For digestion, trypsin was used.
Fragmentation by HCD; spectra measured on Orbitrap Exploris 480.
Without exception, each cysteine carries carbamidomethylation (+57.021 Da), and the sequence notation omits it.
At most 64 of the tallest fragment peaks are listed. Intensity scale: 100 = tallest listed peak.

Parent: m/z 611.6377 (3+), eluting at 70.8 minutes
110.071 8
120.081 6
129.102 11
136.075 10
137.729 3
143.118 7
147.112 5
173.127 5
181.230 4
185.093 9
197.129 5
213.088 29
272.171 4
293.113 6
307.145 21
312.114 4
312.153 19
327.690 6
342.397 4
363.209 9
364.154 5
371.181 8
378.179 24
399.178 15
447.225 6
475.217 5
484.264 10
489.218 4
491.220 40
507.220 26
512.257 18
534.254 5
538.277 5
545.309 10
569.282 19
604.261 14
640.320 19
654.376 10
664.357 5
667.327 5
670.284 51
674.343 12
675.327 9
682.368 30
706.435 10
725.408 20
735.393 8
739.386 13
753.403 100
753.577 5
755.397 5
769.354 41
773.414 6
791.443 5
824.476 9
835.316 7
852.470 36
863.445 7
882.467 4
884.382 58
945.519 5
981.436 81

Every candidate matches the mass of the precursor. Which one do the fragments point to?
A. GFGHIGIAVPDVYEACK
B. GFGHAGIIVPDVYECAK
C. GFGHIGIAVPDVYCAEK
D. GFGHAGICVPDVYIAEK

A, i.e. GFGHIGIAVPDVYEACK.

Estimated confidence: 99%
Peak labels: 110.071 = immonium H, 120.081 = immonium F, 129.102 = y1-18, 136.075 = immonium Y, 147.112 = y1, 185.093 = int PD-28, 197.129 = int VP, 213.088 = int PD, 293.113 = int YE, 307.145 = y2, 312.153 = int VPD, 371.181 = a4, 378.179 = y3, 399.178 = b4, 475.217 = int PDVY, 484.264 = a5, 489.218 = y4-18, 491.220 = y8^2, 507.220 = y4, 512.257 = b5, 569.282 = b6, 604.261 = int PDVYE, 664.357 = b7-18, 670.284 = y5, 682.368 = b7, 725.408 = a8, 735.393 = b8-18, 753.403 = b8, 769.354 = y6, 824.476 = a9, 852.470 = b9, 884.382 = y7, 981.436 = y8